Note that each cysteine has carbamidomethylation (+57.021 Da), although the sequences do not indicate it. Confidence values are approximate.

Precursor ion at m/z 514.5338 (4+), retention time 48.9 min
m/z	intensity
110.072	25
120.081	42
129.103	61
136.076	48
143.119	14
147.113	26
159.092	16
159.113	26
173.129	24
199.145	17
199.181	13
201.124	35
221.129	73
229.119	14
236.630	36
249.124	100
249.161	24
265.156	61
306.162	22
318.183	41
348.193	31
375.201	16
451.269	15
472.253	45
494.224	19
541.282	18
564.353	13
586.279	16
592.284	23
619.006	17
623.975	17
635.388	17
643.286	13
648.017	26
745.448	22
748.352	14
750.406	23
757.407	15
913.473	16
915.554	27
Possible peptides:
1. ISVELGHAIGNQHWPAVVK | 90%
Modified residues: none | Elemental formula: C94H147N27O25 | Calculated mass: 2054.1061 Da | Mass error: -0.0 ppm | Bonds covered: 5 of 18 | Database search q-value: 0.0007
Peak identities: 110.072 immonium H, 129.103 y1-18, 147.113 y1, 159.092 immonium W, 173.129 y3^2, 201.124 b2, 619.006 y17^3, 648.017 y18^3, 757.407 y14^2

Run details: Sample details: organism: mouse cecal microbiota; treatment: 100% U-13C glucose labelling; medium: deoxygenated M9 medium with 0.3 g/L sodium thioglycolate; setting: anaerobic incubation. The digest was prepared with trypsin. The spectra come from Orbitrap Fusion Lumos, and fragmentation was by HCD.